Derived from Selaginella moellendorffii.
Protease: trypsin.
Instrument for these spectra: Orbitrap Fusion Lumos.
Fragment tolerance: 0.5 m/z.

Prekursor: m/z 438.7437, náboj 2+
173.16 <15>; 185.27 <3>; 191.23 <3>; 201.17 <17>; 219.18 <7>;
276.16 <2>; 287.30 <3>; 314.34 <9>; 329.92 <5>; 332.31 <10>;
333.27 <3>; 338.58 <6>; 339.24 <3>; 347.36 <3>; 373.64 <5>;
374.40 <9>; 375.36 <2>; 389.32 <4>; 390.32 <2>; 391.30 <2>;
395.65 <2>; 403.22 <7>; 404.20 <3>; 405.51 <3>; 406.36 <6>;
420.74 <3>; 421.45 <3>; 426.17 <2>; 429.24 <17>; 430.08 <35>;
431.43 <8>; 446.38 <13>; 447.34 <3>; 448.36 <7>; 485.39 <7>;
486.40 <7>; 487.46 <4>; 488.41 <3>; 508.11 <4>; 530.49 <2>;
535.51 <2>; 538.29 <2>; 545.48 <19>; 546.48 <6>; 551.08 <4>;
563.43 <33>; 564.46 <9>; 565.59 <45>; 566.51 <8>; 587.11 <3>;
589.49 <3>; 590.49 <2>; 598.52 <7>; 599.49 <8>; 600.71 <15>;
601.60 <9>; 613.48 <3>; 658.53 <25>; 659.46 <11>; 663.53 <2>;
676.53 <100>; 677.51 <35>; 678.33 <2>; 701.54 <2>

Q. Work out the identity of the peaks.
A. [(173.16, "a2"), (201.17, "b2"), (314.34, "b3"), (347.36, "y3"), (429.24, "b4"), (430.08, "precursor-H2O(2+)"), (448.36, "y4"), (530.49, "b5"), (563.43, "y5"), (564.46, "y5 M+1"), (613.48, "b6-H2O"), (658.53, "y6-H2O"), (659.46, "y6-H2O M+1"), (676.53, "y6"), (677.51, "y6 M+1")]

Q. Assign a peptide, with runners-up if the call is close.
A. SLLDTTAR
Probability correct: 0.98

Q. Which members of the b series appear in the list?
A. b2, b3, b4 and b5.

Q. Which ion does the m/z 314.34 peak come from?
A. m/z 314.34 is labelled b3, which refers to the first 3 residues (SLL), charge 1+.

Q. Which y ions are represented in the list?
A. y3, y4, y5 and y6.

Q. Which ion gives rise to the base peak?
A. The annotation at m/z 676.53 is y6, which stands for the last 6 residues (LDTTAR), charge 1+.